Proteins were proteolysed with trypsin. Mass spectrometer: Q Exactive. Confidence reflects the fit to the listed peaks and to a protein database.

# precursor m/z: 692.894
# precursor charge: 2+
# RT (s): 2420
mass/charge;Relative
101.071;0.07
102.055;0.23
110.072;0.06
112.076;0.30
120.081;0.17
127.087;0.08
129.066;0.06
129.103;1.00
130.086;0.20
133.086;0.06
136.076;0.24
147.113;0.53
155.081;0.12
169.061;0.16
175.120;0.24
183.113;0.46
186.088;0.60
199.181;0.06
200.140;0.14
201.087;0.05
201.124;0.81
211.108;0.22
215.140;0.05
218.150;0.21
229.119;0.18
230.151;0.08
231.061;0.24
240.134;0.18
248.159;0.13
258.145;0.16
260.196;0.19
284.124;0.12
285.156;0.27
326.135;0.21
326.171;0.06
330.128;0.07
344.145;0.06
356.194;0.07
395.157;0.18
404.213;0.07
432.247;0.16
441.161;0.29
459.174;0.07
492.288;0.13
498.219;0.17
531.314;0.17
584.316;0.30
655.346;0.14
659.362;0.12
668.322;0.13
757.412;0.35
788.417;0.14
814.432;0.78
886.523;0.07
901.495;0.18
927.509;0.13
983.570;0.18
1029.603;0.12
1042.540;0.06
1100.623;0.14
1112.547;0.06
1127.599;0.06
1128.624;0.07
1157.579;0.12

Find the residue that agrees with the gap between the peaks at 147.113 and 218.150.
A difference of 71.037 is observed; it matches alanine (A), residue mass 71.037.

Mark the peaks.
y1: 147.113
y2: 218.150
y4: 404.213
y7: 659.362
y8: 788.417
y9: 901.495
y10: 1029.603
y11: 1100.623
b2: 186.088
b3: 285.156
b4: 356.194
b12 2+: 584.316
y1-H2O: 129.103
y1-NH3: 130.086
y2-H2O: 200.140
y2-NH3: 201.124
b2-NH3: 169.061
Imm-Q: 101.071
Imm-E: 102.055

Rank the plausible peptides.
GQVAKLEAALGEAK
Conf.: firm
Probable co-eluting peptide: EVDDLGPEVGDIK, charge 2, m/z 693.35; its peaks: b2 229.119, y2 260.196, b3 344.145, y4 432.247, b4 459.174, y5 531.314, y7 757.412, y8 814.432, y9 927.509, y10 1042.540